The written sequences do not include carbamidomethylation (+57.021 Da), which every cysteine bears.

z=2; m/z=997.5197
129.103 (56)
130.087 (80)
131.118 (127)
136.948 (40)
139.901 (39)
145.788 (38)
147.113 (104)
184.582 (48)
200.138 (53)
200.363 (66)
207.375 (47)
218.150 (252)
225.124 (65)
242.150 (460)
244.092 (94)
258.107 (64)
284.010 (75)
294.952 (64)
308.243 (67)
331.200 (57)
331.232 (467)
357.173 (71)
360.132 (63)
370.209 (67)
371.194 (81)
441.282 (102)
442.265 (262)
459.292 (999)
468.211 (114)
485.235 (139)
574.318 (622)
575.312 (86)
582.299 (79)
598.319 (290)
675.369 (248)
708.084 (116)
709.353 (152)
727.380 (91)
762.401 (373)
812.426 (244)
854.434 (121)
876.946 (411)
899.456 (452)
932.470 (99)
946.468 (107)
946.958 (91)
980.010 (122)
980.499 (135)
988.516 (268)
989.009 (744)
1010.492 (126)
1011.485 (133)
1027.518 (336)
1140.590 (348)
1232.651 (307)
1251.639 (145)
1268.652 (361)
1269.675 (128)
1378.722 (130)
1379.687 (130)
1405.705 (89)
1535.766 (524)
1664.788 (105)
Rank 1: LQENLQQLQHSTN[Deamidated]QLAK (0.99)
PTMs: deamidation on N13 | Error: +1.0 ppm | Cleavages seen: 15 of 16 | Species: Homo sapiens | Measured neutral mass: 1993.025 Da | Order not fixed by the main ion series: L1-Q2
Peaks accounted for:
- y1-H2O, 129.103
- y1-NH3, 130.087
- y1, 147.113
- y2-H2O, 200.138
- y2, 218.150
- b2-NH3, 225.124
- b2, 242.150
- int. EN, 244.092
- int. QE, 258.107
- y3, 331.232
- int. LQQ, 370.209
- b3, 371.194
- y4-H2O, 441.282
- y4-NH3, 442.265
- y4, 459.292
- b4-NH3, 468.211
- b4, 485.235
- y5, 574.318
- b5, 598.319
- y6, 675.369
- b6-NH3, 709.353
- y7, 762.401
- y14++, 812.426
- b7, 854.434
- y15++, 876.946
- y8, 899.456
- y16-NH3++, 932.470
- precursor-H2O++, 988.516
- precursor-NH3++, 989.009
- y9-NH3, 1010.492
- y9, 1027.518
- y10, 1140.590
- b10, 1232.651
- y11-NH3, 1251.639
- y11, 1268.652
- y12-H2O, 1378.722
- y12-NH3, 1379.687

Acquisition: This sample is of Homo sapiens origin. The protease used was trypsin. Fragmentation used: HCD.